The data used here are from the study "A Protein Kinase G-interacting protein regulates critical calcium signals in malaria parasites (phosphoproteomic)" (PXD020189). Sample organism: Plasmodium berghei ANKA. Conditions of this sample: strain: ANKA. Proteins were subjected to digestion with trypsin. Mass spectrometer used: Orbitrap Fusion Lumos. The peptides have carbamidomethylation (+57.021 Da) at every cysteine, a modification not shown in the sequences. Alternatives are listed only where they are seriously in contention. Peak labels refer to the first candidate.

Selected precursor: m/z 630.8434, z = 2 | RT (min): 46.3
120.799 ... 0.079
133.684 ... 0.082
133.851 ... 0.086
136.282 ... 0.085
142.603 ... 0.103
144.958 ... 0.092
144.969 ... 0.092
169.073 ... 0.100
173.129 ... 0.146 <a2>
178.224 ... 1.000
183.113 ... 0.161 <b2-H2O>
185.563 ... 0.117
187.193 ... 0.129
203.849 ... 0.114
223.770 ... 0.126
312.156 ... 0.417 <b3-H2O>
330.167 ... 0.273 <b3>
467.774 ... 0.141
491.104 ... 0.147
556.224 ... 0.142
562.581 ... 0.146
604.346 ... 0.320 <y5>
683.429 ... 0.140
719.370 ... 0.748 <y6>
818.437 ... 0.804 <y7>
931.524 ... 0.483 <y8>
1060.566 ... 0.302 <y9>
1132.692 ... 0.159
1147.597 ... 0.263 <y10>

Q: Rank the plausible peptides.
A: ISELVDQSTIR, probability 0.99

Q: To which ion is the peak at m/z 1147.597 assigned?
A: The m/z 1147.597 peak is y10, meaning the last 10 residues (SELVDQSTIR), charge 1+.

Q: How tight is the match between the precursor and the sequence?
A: The expected m/z is 630.8433, making the error +0.1 ppm.

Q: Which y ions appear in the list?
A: y5, y6, y7, y8, y9 and y10.